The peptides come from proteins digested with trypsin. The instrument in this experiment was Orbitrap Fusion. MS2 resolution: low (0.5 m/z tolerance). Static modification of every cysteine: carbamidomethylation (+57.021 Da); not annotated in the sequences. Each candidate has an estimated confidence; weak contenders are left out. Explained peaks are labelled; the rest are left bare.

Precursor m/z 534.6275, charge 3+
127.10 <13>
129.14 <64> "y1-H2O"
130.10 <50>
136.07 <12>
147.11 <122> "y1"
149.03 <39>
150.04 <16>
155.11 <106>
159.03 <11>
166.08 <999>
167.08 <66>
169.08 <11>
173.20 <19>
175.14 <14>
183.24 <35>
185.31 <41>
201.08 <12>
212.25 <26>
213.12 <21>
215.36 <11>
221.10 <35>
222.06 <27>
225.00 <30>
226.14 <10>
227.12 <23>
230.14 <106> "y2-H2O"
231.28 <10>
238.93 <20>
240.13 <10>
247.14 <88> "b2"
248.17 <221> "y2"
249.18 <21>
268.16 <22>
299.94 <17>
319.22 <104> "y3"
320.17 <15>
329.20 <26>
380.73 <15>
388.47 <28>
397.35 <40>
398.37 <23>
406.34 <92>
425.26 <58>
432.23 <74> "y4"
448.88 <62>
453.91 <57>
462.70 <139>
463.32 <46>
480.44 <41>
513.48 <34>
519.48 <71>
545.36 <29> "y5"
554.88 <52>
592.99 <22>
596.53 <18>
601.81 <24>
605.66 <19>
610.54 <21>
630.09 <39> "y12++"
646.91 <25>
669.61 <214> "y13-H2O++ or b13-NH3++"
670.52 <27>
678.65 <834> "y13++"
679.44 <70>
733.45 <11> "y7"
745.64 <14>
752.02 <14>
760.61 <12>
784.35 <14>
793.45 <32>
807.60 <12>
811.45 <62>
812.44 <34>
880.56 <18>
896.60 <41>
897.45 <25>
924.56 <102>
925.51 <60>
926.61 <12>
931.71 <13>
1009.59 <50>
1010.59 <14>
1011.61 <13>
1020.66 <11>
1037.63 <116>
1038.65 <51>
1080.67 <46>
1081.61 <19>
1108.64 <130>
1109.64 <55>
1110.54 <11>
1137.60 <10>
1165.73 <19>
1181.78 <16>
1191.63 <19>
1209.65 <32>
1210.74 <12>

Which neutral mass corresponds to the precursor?
Multiplying (m/z − 1.00728) by 3 gives a neutral mass of 1600.861 Da.

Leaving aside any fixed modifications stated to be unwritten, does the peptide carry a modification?
Yes. To report: oxidation on M2.

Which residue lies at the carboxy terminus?
The residue is lysine (K).

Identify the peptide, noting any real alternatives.
VM(+15.99)PGNRPTTSILATK [0.99]